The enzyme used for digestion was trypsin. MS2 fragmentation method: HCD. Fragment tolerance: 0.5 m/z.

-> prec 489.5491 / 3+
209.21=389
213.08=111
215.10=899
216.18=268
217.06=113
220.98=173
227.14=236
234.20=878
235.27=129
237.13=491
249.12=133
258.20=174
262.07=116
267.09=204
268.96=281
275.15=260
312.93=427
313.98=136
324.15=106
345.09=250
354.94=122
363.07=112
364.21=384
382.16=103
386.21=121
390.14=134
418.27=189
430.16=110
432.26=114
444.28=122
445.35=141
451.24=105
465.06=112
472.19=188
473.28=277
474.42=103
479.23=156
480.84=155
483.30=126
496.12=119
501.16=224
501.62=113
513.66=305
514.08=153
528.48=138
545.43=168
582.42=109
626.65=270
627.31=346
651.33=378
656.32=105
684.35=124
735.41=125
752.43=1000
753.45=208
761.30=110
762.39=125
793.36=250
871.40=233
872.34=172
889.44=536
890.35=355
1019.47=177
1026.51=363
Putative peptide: VDPEHHTC[Carbamidomethyl]QESK [near certain, 99%]
Modified residues: carbamidomethylation on C8
Elemental formula: C59H91N19O23S
Error: -0.1 ppm
Intensity explained: 37%
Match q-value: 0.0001
Explained peaks:
y6: 752.43
b2: 215.10
y2: 234.20
y7: 889.44
y5: 651.33
y8: 1026.51
y7 13C: 890.35
y8 2+: 513.66
y4-H2O: 473.28
y6 13C: 753.45
y7 2+: 445.35
y11 2+: 684.35
y4-H2O 13C: 474.42